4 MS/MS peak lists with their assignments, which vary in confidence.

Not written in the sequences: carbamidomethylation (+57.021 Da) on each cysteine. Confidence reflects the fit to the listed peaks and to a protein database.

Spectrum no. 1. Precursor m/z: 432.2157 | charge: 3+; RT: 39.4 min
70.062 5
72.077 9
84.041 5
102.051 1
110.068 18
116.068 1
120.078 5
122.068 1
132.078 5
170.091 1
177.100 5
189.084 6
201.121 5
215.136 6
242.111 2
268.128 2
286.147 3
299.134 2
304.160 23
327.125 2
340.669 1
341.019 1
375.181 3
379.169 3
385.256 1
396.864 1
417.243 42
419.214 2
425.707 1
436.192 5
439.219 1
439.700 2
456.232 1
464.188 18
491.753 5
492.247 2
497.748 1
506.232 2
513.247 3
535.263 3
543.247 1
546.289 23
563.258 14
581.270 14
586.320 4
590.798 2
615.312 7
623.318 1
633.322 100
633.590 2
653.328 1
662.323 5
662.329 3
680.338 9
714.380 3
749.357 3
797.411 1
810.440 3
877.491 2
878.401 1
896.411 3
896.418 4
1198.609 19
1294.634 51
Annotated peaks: y2 at 304.160, y3 at 417.243, y4 at 546.289, y5 at 633.322, y10^2 at 590.798, b4 at 327.125, b5 at 464.188, b6 at 563.258, b7 at 662.323, b8 at 749.357, b8^2 at 375.181, b9 at 878.401, b9^2 at 439.700, y2-H2O at 286.147, y5-H2O at 615.312, y6-H2O at 714.380, a3 at 170.091, a4 at 299.134, a5 at 436.192, a6 at 535.263, parent at 1294.634
Peptide: GGT(-h2o)EHVVSEIER
ID confidence: toss-up, 45%
Also possible: GGTE(-h2o)HVVSEIER - long shot, 30%; GGTEHVVS(-h2o)EIER - long shot, 10%; other - long shot, 15%
Protein match: Thermosome subunit alpha (CPM_1359, A0A1N5VEY8)

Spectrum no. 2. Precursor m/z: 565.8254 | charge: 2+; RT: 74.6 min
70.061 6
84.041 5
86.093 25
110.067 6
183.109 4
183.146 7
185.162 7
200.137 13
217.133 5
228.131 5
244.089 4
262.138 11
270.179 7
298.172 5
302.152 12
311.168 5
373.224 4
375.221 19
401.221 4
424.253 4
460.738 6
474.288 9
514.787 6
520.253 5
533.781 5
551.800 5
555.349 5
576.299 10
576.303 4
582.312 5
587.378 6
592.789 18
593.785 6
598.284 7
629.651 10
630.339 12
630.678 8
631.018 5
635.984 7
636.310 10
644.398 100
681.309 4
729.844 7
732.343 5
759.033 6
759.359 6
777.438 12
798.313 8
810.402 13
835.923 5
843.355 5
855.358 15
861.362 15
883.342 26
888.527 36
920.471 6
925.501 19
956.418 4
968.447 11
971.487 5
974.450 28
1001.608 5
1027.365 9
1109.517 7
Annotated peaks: y2 at 262.138, y3 at 375.221, y4 at 474.288, y5 at 587.378, y6 at 644.398, y8 at 888.527, y9 at 1001.608, int(GLV) at 270.179, int(IMG) at 302.152, int(MGLV) at 401.221
Peptide: ELIMGLVIDK
ID confidence: near certain, 99%
Monoisotopic mass: 1129.6417 Da | Precursor error: -4.8 ppm | Cleavages seen: 7 of 9 | Protein match: Thermosome subunit alpha (CPM_1359, A0A1N5VEY8)

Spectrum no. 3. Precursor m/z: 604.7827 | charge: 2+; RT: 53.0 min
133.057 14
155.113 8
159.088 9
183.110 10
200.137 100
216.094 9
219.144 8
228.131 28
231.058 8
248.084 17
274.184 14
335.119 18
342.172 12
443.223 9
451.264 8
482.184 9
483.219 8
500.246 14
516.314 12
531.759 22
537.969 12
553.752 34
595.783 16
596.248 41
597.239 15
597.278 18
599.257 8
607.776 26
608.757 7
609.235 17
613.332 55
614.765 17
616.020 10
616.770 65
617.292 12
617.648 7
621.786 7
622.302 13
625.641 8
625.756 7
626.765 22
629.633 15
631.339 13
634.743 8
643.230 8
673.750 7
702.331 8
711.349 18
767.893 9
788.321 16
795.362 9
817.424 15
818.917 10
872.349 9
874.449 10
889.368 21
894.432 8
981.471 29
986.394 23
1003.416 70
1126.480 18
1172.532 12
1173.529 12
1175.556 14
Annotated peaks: y2 at 248.084, y3 at 335.119, y4 at 482.184, b2 at 228.131, b3 at 342.172, b4 at 443.223, b5 at 500.246, b6 at 613.332, b8 at 874.449, y2-NH3 at 231.058, b5-NH3 at 483.219, a2 at 200.137, parent-H2O^2 at 595.783
Peptide: NINTGINFSDN
ID confidence: near certain, 99%
Monoisotopic mass: 1207.5469 Da | Precursor error: +3.2 ppm | Cleavages seen: 8 of 10 | Protein match: Thermosome subunit alpha (CPM_1359, A0A1N5VEY8)

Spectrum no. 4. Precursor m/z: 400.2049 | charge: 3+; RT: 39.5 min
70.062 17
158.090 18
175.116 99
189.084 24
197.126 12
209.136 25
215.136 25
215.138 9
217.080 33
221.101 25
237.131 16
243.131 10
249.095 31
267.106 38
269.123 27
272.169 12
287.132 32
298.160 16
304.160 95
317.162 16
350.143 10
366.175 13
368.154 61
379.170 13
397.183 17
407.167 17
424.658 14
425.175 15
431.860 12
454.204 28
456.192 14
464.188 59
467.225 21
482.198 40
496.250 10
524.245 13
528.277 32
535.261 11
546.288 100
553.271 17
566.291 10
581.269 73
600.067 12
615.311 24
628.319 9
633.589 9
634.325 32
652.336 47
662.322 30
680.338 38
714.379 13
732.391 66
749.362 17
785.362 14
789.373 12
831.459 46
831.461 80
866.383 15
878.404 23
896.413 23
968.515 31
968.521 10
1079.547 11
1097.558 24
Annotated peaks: y1 at 175.116, y2 at 304.160, y4 at 546.288, y5^2 at 317.162, y6 at 732.391, y7 at 831.459, y8 at 968.515, y9 at 1097.558, b3 at 368.154, b4 at 467.225, b5 at 566.291, y1-NH3 at 158.090, y2-NH3 at 287.132, y4-H2O at 528.277, y5-H2O at 615.311, y6-H2O at 714.379, y9-H2O at 1079.547, b3-H2O at 350.143, int(SE) at 217.080, int(EH) at 267.106, int(EHV) at 366.175
Peptide: TEHVVSEIER
ID confidence: near certain, 99%
Monoisotopic mass: 1197.5990 Da | Precursor error: -5.1 ppm | Cleavages seen: 8 of 9 | Protein match: Thermosome subunit alpha (CPM_1359, A0A1N5VEY8)

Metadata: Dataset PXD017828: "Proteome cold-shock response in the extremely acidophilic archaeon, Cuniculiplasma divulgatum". Species sampled: Cuniculiplasma divulgatum. Cells bead-beaten in ammonium bicarbonate with protease inhibitors; RapiGest denaturation, DTT/iodoacetamide, overnight trypsin digestion; glycophosphorylase B standard spiked; nanoACQUITY UPLC with SYNAPT G2-Si label-free quantification. Conditions of this sample: strain: S5 (JCM 30642T); material: cells; medium: modified DSMZ medium 88. Protease for the digest: trypsin.